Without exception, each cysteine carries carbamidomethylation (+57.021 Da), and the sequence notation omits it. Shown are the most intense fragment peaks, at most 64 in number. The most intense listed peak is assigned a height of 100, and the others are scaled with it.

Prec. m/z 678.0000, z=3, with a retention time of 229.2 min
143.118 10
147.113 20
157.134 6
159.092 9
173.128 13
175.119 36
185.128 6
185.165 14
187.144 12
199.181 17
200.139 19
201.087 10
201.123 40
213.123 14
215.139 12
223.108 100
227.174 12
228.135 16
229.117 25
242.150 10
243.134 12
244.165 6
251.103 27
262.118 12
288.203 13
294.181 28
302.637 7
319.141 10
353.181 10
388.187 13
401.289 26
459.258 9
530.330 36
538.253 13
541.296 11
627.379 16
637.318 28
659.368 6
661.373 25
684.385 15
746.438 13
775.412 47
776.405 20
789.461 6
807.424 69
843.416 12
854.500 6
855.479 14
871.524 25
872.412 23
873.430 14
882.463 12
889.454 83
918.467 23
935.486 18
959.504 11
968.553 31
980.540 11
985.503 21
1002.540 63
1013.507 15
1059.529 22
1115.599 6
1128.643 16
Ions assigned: 175.12 -> y1; 288.20 -> y2; 401.29 -> y3; 530.33 -> y4; 661.37 -> y5; 775.41 -> y6; 889.45 -> y7; 1002.54 -> y8; 251.10 -> b2; 223.11 -> a2; 319.14 -> internal-FNG
Possible sequences:
1) SYFNGFNSLLNNMELIR, almost certain, 99%
Mods: none
Formula: C91H138N24O27S
Calculated monoisotopic mass: 2030.9884 Da
Precursor error: -5.0 ppm
Intensity explained: 36%
Bond coverage: 9 of 16
Species: Homo sapiens
Stretches of unproven order: S1-Y2, F3-L9

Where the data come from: Species of origin: Homo sapiens. The study asks which proteins and pathways depend on ARID1A status in ovarian clear cell carcinoma cell lines. ARID1A wild-type OVCA429 cells with or without CRISPR knockout of ARID1A, and ARID1A-mutant OVISE cells with or without doxycycline-induced wild-type ARID1A expression, were compared by label-free proteomics in biological triplicates. MS2 fragmentation method: HCD.